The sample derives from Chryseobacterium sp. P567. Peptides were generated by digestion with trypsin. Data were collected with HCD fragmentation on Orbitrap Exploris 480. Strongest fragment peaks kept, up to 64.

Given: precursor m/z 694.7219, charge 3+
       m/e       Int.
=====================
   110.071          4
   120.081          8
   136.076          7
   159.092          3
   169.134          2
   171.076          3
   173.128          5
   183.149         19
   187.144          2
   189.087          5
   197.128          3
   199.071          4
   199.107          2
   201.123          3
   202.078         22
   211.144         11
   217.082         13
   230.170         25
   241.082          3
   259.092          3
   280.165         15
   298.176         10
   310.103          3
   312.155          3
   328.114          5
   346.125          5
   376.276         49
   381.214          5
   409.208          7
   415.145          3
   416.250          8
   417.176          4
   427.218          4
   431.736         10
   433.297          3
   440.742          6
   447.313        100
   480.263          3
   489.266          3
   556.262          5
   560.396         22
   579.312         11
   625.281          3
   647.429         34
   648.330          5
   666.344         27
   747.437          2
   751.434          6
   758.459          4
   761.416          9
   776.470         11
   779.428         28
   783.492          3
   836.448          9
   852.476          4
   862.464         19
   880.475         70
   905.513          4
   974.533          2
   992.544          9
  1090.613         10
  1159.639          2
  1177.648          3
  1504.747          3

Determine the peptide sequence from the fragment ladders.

Neutral precursor mass: 2081.144 Da, from m/z 694.7219 at charge 3+.

y series, C-terminal residue first, counted from water plus a proton (19.018):
y1 376.276: +357.258 = K(+229.16)
y2 447.313: +71.037 = A
y3 560.396: +113.083 = L/I
y4 647.429: +87.033 = S
y5 776.470: +129.041 = E
y6 905.513: +129.043 = E
y7 992.544: +87.031 = S
Difference between MH+ and the last y ion: 1089.61 = an open gap

b ladder (N-terminus first), start = proton (1.007):
b1 416.250: +415.243 = W with the terminal +229.16
b2 579.312: +163.062 = Y
b3 666.344: +87.032 = S
b4 779.428: +113.084 = L/I
b5 880.475: +101.047 = T
b7 1090.613: +210.138 = a gap that fits L/I + P (order open)
b8 1177.648: +87.035 = S

The steps fix [TMT6plex]-WYSLT<210.138>SEESLAK[TMT6plex], where a mass stands for residues that they leave open. L stands for leucine or isoleucine, which have the same mass.

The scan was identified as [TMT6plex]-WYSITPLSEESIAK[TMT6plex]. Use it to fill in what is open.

The gap of 210.138 is PL, calculated 210.137.
Total: 2081.145 Da calculated, 2081.144 Da from the precursor.

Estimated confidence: confident, 99%
Annotation: imm(Y) = 136.08, imm(W) = 159.09, int(SI-CO) = 173.13, int(PL-CO) = 183.15, int(SE-CO) = 189.09, int(SE-H2O) = 199.07, int(TP) = 199.11, int(SI) = 201.12, int(PL) = 211.14, int(SE) = 217.08, whole tag = 230.17, int(EE-H2O) = 241.08, int(EE) = 259.09, int(PLS-H2O) = 280.17, int(PLS) = 298.18, int(SEE-H2O) = 328.11, int(SEE) = 346.13, y_1 = 376.28, b_1 = 416.25, int(PLSE) = 427.22, y_2 = 447.31, int(PLSEE) = 556.26, y_3 = 560.40, b_2 = 579.31, y_4 = 647.43, b_3-H2O = 648.33, b_3 = 666.34, a_4 = 751.43, y_5-H2O = 758.46, b_4-H2O = 761.42, y_5 = 776.47, b_4 = 779.43, a_5 = 852.48, b_5-H2O = 862.46, b_5 = 880.48, y_6 = 905.51, y_7-H2O = 974.53, y_7 = 992.54, b_7 = 1090.61, b_8-H2O = 1159.64, b_8 = 1177.65, b_11-H2O = 1504.75